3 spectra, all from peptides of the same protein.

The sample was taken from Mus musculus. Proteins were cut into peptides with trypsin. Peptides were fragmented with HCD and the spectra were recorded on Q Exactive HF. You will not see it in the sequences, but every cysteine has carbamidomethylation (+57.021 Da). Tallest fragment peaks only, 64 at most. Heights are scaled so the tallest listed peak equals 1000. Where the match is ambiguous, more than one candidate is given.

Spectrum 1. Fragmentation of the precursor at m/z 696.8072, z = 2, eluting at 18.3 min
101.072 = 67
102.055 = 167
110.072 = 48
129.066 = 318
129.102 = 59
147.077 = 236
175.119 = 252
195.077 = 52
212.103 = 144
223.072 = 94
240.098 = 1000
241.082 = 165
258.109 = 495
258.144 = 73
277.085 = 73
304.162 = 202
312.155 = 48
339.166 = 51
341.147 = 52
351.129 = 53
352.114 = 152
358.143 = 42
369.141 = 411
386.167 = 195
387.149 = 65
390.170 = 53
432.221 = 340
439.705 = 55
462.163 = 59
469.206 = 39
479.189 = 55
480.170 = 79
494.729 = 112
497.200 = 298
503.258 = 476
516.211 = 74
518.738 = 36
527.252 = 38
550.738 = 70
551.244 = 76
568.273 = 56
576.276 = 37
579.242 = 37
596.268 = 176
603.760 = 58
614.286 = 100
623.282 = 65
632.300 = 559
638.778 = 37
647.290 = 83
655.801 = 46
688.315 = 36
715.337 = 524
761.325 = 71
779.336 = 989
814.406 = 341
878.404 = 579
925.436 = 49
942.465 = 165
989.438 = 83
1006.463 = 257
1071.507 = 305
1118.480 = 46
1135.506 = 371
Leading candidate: EQEQVM(+15.99)EAQER (0.99)
Peak identities: b2-H2O 240.098, y6 779.336, y7 878.404, y5 632.300, y6-CH4SO 715.337, b2 258.109, y4 503.258, b3-H2O 369.141, y9 1135.506, y7-CH4SO 814.406, y3 432.221, y9-CH4SO 1071.507, b4-H2O 497.200, y8 1006.463, y1 175.119, y2 304.162, int. QEQ 386.167, b5-H2O 596.268, a1 102.055, y8-CH4SO 942.465, b2-NH3 241.082, y8-H2O²⁺ 494.729, y8-NH3 989.438, int. M(+15.99)E 277.085, imm Q 101.072, y10-H2O²⁺ 623.282, b3 387.149, y7²⁺ 439.705, y6²⁺ 390.170, y9-NH3 1118.480

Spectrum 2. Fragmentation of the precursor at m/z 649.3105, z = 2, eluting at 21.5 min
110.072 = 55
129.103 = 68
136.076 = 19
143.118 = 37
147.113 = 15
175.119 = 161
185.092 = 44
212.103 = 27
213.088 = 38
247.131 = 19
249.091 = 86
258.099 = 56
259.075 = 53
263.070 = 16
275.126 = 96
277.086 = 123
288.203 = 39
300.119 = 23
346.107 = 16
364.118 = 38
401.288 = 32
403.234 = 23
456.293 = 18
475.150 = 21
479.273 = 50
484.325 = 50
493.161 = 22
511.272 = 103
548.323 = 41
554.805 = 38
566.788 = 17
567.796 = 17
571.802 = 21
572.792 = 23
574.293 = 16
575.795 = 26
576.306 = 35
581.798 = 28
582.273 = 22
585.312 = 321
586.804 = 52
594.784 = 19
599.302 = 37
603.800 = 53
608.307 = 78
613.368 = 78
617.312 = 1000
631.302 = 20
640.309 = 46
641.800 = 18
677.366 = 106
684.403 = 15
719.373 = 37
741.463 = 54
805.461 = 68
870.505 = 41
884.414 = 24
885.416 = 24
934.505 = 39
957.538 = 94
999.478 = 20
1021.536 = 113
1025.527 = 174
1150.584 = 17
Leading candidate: M(+15.99)ESEKEM(+15.99)LLR (0.99)
Peak identities: precursor-CH4SO²⁺ 617.312, y1 175.119, b2 277.086, y8 1021.536, y5 677.366, y8²⁺ 511.272, y8-CH4SO 957.538, a2 249.091, y5-CH4SO 613.368, y6 805.461, y6-CH4SO 741.463, b2-H2O 259.075, y8-CH4SO²⁺ 479.273, y4-CH4SO 484.325, precursor-H2O²⁺ 640.309, y7-CH4SO 870.505, y4 548.323, y2 288.203, y7 934.505, b3 364.118, b2-CH4SO 213.088, y3 401.288, y9²⁺ 575.795, y6²⁺ 403.234, b3-CH4SO 300.119, b4 493.161, b4-H2O 475.150, y9-H2O²⁺ 566.788, y9 1150.584, b3-H2O 346.107

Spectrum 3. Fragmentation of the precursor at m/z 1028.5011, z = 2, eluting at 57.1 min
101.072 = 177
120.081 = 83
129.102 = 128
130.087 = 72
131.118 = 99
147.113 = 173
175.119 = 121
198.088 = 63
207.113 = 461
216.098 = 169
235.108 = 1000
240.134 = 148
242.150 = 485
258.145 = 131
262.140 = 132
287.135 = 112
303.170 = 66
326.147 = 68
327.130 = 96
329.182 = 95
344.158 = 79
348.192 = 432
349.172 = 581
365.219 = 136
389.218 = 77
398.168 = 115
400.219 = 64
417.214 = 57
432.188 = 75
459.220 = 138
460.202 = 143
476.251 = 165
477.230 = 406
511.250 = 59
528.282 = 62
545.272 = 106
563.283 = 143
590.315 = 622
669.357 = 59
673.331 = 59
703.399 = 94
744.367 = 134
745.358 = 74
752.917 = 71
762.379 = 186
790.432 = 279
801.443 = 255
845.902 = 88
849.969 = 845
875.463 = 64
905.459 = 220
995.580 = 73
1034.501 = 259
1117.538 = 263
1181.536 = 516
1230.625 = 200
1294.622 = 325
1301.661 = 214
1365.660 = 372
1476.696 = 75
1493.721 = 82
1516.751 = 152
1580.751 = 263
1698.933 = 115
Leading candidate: SFLQSQAIM(+15.99)EDSILQSDK (0.99)
Peak identities: b2 235.108, y5 590.315, y3 349.172, y10 1181.536, int. LQ 242.150, a2 207.113, b3 348.192, y4 477.230, y12 1365.660, y11 1294.622, y7 790.432, y10-CH4SO 1117.538, y14 1580.751, y9 1034.501, y8 905.459, y12-CH4SO 1301.661, y11-CH4SO 1230.625, b7 762.379, imm Q 101.072, y1 147.113, int. QS 216.098, b4 476.251, y14-CH4SO 1516.751, b5 563.283, y4-NH3 460.202, b4-NH3 459.220, b7-H2O 744.367, y2 262.140, y1-H2O 129.102, int. SQA 287.135, b5-H2O 545.272, int. LQS 329.182, y6 703.399, y15-H2O²⁺ 845.902, imm F 120.081, y13 1493.721, int. QSQ 344.158, int. FLQ 389.218, y13-NH3 1476.696, b7-NH3 745.358, y1-NH3 130.087, int. QSQ-H2O 326.147, b8 875.463, int. SQAI 400.219, int. QS-H2O 198.088, b6-H2O 673.331

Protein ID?
Guanylate-binding protein 3 (Gbp3, Q61107).

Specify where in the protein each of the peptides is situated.
SFLQSQAIMEDSILQSDK (456-473), EQEQVMEAQER (505-515), MESEKEMLLR (528-537).

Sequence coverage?
6% of the protein: 39 of 620 residues.